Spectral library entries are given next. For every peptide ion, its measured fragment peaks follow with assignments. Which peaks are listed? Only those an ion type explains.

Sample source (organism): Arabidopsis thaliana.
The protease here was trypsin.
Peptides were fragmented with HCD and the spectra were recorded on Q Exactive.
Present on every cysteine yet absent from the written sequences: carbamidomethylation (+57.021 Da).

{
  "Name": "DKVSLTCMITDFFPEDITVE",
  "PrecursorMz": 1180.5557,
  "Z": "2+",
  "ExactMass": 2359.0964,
  "ions": [[342.130,100.0,"int(PED)"],[1558.727,50.8,"b_13+"],[455.214,26.0,"int(PEDI)"],[802.385,23.3,"y_7+"],[1411.661,22.2,"b_12+"],[227.103,21.8,"b_2-NH3+"],[1048.514,18.0,"b_9+"],[1264.594,14.9,"b_11+"],[556.261,14.8,"int(PEDIT)"],[1540.716,14.3,"b_13-H2O+"],[489.198,13.9,"int(FPED)"],[247.129,10.0,"y_2+"],[935.432,9.7,"b_8+"],[949.447,8.6,"y_8+"],[655.326,8.6,"int(PEDITV)"],[706.332,7.4,"b_12++"],[804.390,7.3,"b_7+"],[784.374,6.7,"y_7-H2O+"],[1149.557,6.6,"b_10+"],[343.196,6.5,"b_3+"],[330.164,6.1,"y_3-H2O+"],[1530.741,6.0,"a_13+"],[543.314,5.6,"b_5+"],[226.119,5.5,"b_2-H2O+"],[1393.657,5.5,"b_12-H2O+"],[644.361,5.4,"b_6+"],[364.150,5.1,"int(TDF)"],[244.130,4.9,"b_2+"],[1899.841,4.8,"b_16+"],[393.126,4.8,"int(TCM)"],[1030.507,4.1,"b_9-H2O+"],[348.177,4.0,"y_3+"],[1020.516,4.0,"a_9+"],[405.163,3.9,"int(CMI)"],[506.211,3.8,"int(LTCM)"],[1246.585,3.6,"b_11-H2O+"],[627.341,3.6,"b_6-NH3+"],[626.350,3.6,"b_6-H2O+"],[430.229,3.5,"b_4+"],[1131.545,3.4,"b_10-H2O+"],[907.433,3.4,"a_8+"],[229.118,3.1,"y_2-H2O+"],[787.376,2.9,"b_7-NH3+"],[325.188,2.9,"b_3-H2O+"],[2012.952,2.7,"b_17+"],[525.307,2.6,"b_5-H2O+"],[1784.813,2.5,"b_15+"],[375.169,2.4,"int(LTC)"]]
}
Probability: 0.99

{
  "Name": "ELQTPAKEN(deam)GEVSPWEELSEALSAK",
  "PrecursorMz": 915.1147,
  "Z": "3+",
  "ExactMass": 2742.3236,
  "ions": [[1076.547,100.0,"y_10+"],[1359.683,95.3,"y_12+"],[680.346,71.1,"y_12++"],[705.377,71.1,"y_7+"],[947.508,67.5,"y_9+"],[284.140,60.0,"int(PW)"],[305.182,43.9,"y_3+"],[1446.713,42.7,"y_13+"],[1198.555,42.2,"b_11+"],[1262.613,42.0,"y_11+"],[256.145,42.0,"int(PW-CO)"],[1384.660,41.1,"b_13+"],[818.464,37.1,"y_8+"],[413.183,26.6,"int(PWE)"],[215.139,25.7,"a_2+"],[1366.646,24.5,"b_13-H2O+"],[618.343,23.9,"y_6+"],[1297.620,21.4,"b_12+"],[353.182,21.3,"b_3-H2O+"],[418.267,20.1,"y_4+"],[489.303,20.1,"y_5+"],[454.231,19.9,"b_4-H2O+"],[1180.549,17.1,"b_11-H2O+"],[371.191,16.9,"b_3+"],[1136.547,16.3,"y_21++"],[297.193,16.0,"int(PAK)"],[929.490,14.7,"y_9-H2O+"],[218.150,14.0,"y_2+"],[472.237,13.8,"b_4+"],[723.858,13.3,"y_13++"],[655.306,12.2,"int(PWEEL)"],[243.133,10.3,"b_2+"],[225.124,9.8,"b_2-H2O+"],[599.783,9.6,"b_11++"],[1058.531,9.4,"y_10-H2O+"],[230.114,9.1,"int(QT)"],[671.838,8.9,"y_12-NH3++"],[445.171,8.9,"int(WEE)"],[692.829,8.3,"b_13++"],[684.322,7.3,"b_13-NH3++"],[401.203,7.3,"int(LSEA)"],[541.258,7.0,"int(PAKEN(deam))"],[500.210,6.5,"int(SPWE)"],[212.103,5.7,"int(QT-H2O)"],[242.149,5.5,"int(LQ)"],[288.119,5.4,"int(SEA)"],[200.140,4.5,"y_2-H2O+"]]
}
Probability: 0.90

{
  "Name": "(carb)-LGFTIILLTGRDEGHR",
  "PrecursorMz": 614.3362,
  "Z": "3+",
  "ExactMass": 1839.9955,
  "ions": [[843.462,100.0,"y_15++ isotope"],[842.958,86.3,"y_15++"],[740.915,73.1,"y_13++"],[633.848,59.2,"y_11++"],[129.102,38.8,"a_1+"],[690.893,34.6,"y_12++ isotope"],[175.119,34.4,"y_1+"],[498.244,34.1,"y_4+"],[690.388,27.4,"y_12++"],[577.307,25.2,"y_10++"],[157.097,24.5,"b_1+"],[214.119,15.0,"b_2+"],[833.956,13.9,"b_15++"],[444.223,12.9,"b_4-H2O+"],[814.440,12.8,"y_14++"],[732.410,11.5,"y_13-NH3++"],[520.767,10.8,"y_9++"],[521.265,10.8,"y_9++ isotope"],[306.144,10.7,"int(GFT)"],[369.198,10.4,"y_3+"],[910.406,10.0,"y_8-NH3+"],[288.134,8.2,"int(GFT-H2O)"],[464.223,8.1,"y_8++"],[413.699,7.1,"y_7++"],[333.190,6.6,"a_3+"]]
}
Probability: 0.85